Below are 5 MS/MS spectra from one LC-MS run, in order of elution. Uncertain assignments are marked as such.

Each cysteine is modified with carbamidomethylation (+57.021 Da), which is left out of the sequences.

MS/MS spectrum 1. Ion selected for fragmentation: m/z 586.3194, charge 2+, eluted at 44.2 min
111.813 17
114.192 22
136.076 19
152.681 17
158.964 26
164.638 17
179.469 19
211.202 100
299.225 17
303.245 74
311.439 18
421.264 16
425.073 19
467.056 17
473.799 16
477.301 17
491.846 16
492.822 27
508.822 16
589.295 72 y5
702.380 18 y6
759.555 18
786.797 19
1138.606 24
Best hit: QDLLIPETSR
How sure: 0.60
Other possibilities: none of these - 0.40
Precursor neutral mass: 1170.624 Da

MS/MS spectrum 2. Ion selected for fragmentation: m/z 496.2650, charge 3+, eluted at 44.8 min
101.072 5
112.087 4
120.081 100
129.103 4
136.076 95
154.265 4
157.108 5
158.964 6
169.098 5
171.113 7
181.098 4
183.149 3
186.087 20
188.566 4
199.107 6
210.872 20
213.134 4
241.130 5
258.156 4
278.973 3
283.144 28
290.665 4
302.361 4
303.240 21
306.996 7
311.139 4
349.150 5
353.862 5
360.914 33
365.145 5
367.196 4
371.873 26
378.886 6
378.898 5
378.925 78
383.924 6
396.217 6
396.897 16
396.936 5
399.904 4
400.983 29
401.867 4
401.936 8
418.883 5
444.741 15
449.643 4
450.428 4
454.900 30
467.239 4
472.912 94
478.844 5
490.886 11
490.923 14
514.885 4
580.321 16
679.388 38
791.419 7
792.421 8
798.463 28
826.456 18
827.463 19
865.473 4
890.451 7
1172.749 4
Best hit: no confident match
Precursor neutral mass: 1485.773 Da

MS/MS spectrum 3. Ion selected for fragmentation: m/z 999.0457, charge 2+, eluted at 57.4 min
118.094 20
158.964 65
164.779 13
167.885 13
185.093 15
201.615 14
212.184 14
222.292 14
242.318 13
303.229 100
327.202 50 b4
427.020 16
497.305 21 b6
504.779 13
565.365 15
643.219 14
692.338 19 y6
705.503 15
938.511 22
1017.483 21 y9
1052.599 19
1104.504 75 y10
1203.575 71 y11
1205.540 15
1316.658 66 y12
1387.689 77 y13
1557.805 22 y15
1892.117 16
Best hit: VLGGIGIAIVSTSHGIMTDR
How sure: 0.90
Modified residues: none | Matched intensity: 50% | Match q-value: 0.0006 | Precursor neutral mass: 1996.077 Da

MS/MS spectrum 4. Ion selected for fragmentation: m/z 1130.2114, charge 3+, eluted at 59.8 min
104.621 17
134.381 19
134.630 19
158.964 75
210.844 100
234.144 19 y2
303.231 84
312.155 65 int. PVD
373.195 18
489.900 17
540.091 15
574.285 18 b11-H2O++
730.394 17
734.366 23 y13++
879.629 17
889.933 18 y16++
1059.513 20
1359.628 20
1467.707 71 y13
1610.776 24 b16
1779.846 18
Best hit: VDTIHTVGVENVDSGSPVDPENTLYQMASVSK
How sure: 0.60
Other possibilities: none of these - 0.40
Precursor neutral mass: 3387.612 Da

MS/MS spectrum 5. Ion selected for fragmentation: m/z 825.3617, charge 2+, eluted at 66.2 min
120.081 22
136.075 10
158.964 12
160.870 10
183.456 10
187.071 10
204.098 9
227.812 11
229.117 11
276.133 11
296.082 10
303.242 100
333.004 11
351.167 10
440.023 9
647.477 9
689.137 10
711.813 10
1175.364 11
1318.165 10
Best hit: no reliable match
Precursor neutral mass: 1648.709 Da

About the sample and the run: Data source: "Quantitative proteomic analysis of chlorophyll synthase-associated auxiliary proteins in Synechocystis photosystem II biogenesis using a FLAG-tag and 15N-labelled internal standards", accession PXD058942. The origin of the sample is Synechocystis sp. PCC 6803. The study examines how chlorophyll synthase (ChlG) associates with Ycf39 and the high-light-inducible proteins HliC and HliD during photosystem II biogenesis in Synechocystis. FLAG-tagged ChlG complexes were pulled down from thylakoid membranes and quantified by mass spectrometry against 15N-labelled artificial protein standards. The deposited runs are two replicate pulldowns from the HliC knock-out strain after a shift to high light. Digestion: trypsin. Instrument used: Q Exactive HF.